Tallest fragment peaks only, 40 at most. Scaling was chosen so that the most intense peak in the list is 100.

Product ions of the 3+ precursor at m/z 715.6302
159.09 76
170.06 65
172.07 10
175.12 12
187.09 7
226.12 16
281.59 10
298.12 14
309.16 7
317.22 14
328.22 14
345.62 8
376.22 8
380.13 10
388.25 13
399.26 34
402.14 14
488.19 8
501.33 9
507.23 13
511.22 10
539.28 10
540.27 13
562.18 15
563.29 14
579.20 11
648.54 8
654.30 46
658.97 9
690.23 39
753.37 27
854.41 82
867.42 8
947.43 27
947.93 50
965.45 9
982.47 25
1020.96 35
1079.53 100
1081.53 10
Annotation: 1079.53 [y(9)] | 854.41 [y(7)] | 654.30 [y(5)] | 690.23 [b(6)] | 753.37 [y(6)] | 982.47 [y(8)] | 226.12 [int(QP)] | 562.18 [b(5)] | 402.14 [b(4)] | 507.23 [y(4)] | 540.27 [y(9) 2+] | 175.12 [y(1)] | 965.45 [y(8)-NH3]
Suggested sequence: C[Carbamidomethyl]PSGC[Carbamidomethyl]QC[Carbamidomethyl]SQPQTVFC[Carbamidomethyl]TAR isolated at M+1
Reliability: 0.90
Other contenders: none
Theoretical neutral mass: 2142.8704 Da | From protein: Vasorin (VASN, Q6EMK4) | Position in protein: 24-41 | Protein's organism: Homo sapiens | Residues whose order the peaks leave open: C1-G4, C7-Q9, C15-A17

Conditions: Organism of origin: Homo sapiens. Recorded for this sample: material: urine; method: MStern blot, Q Exactive, 75 min gradient, DDA. The peptide ions were fragmented by HCD.